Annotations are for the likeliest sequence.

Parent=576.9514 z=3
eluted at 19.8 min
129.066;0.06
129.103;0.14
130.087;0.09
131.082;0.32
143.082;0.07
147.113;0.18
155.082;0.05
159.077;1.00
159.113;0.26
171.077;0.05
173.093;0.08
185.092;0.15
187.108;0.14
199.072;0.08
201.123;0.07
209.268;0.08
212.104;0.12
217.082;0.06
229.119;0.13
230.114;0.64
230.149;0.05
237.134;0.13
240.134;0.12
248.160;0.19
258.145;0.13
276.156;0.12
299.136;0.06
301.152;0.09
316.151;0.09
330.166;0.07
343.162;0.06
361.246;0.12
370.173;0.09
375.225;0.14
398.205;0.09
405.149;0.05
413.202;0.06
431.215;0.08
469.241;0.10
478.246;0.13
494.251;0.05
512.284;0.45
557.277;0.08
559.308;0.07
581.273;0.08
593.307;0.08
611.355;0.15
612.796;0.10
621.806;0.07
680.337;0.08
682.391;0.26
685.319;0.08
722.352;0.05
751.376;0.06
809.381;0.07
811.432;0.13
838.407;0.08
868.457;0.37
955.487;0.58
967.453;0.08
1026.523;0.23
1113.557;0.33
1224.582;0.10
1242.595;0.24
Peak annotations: 147.113: y(1) +K; 276.156: y(2) +E; 375.225: y(3) +V; 512.284: y(4) +H; 611.355: y(5) +V; 682.391: y(6) +A; 811.432: y(7) +E; 868.457: y(8) +G; 955.487: y(9) +S; 478.246: y(9)^2+; 1026.523: y(10) +A; 1113.557: y(11) +S; 557.277: y(11)^2+; 1242.595: y(12) +E; 621.806: y(12)^2+; 159.077: b(2) +TG; 230.114: b(3) +A; 301.152: b(4) +A; 129.103: y(1)-18; 130.087: y(1)-17; 258.145: y(2)-18; 1224.582: y(12)-18; 612.796: y(12)-18^2+; 212.104: b(3)-18; 370.173: b(5)-18; 469.241: b(6)-18; 685.319: b(8)-18; 131.082: a(2); 129.066: internal-GA; 143.082: internal-AA; 159.113: internal-SV-28; 187.108: internal-SV; 199.072: internal-ES-18; 201.123: internal-VE-28; 217.082: internal-ES; 229.119: internal-VE; 237.134: internal-VH; 316.151: internal-SVE
Matches:
* TGAASVESASGEAVHVEK	0.99
Formula: C71H117N21O29
Theoretical neutral mass: 1727.8326 Da
Bonds covered: 15 of 17
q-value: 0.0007
Termini: one end was not made by the enzyme
Order not fixed by the main ion series: T1-G2, S5-V6

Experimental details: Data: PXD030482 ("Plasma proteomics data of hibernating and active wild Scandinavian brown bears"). In terms of species, the sample is from Ursus arctos arctos. Conditions of this sample: material: blood plasma (EDTA); extract: 50K MWCO filter permeate. enzyme=trypsin. How were the spectra acquired? On Q Exactive HF, using HCD.